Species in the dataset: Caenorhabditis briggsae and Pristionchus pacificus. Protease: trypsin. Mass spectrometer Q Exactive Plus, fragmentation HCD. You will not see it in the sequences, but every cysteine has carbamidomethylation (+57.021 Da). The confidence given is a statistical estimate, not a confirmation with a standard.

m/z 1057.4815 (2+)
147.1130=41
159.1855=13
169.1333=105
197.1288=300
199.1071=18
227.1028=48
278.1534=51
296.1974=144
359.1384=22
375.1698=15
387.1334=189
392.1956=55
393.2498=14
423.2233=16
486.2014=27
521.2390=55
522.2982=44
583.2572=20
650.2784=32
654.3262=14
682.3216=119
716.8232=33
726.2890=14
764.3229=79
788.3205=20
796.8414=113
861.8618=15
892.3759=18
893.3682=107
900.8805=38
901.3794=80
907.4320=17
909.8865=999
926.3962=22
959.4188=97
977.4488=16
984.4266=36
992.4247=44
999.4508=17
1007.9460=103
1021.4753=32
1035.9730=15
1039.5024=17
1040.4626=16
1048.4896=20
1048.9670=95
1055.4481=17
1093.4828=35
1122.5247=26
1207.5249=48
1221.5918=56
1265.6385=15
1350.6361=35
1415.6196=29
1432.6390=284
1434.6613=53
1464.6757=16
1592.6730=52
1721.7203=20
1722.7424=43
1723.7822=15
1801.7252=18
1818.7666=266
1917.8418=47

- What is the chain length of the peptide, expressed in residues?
  Peptide length = 18 residues.

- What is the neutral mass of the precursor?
  2112.948 Da [(m/z − 1.00728) × 2].

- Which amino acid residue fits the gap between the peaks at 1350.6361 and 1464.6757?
  The distance between the peaks is 114.0396, which fits the residue mass of asparagine (N), 114.0429.

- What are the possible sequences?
  * VPVPECPQNTVENEENMK [99%]

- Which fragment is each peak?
  y1 = 147.1130 | y2 = 278.1534 | y3 = 392.1956 | y4 = 521.2390 | y5 = 650.2784 | y6 = 764.3229 | y7 = 893.3682 | y9 = 1093.4828 | y10 = 1207.5249 | y12 = 1432.6390 | y12^2 = 716.8232 | y13 = 1592.6730 | y13^2 = 796.8414 | y14 = 1721.7203 | y15 = 1818.7666 | y15^2 = 909.8865 | y16 = 1917.8418 | y16^2 = 959.4188 | y17^2 = 1007.9460 | b2 = 197.1288 | b3 = 296.1974 | b4 = 393.2498 | b5 = 522.2982 | b6 = 682.3216 | b8 = 907.4320 | b9 = 1021.4753 | b10 = 1122.5247 | b11 = 1221.5918 | b12 = 1350.6361 | b13 = 1464.6757 | y3-NH3 = 375.1698 | y12-NH3 = 1415.6196 | y13-NH3^2 = 788.3205 | y15-NH3 = 1801.7252 | y15-H2O^2 = 900.8805 | y15-NH3^2 = 901.3794 | a2 = 169.1333 | a6 = 654.3262 | parent-NH3^2 = 1048.9670 | int(PE-CO) = 199.1071 | int(PE) = 227.1028 | int(PEC) = 387.1334 | int(PVPE) = 423.2233 | int(VPEC) = 486.2014 | int(PVPEC) = 583.2572 | int(PECPQN) = 726.2890

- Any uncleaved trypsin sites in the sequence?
  None were missed.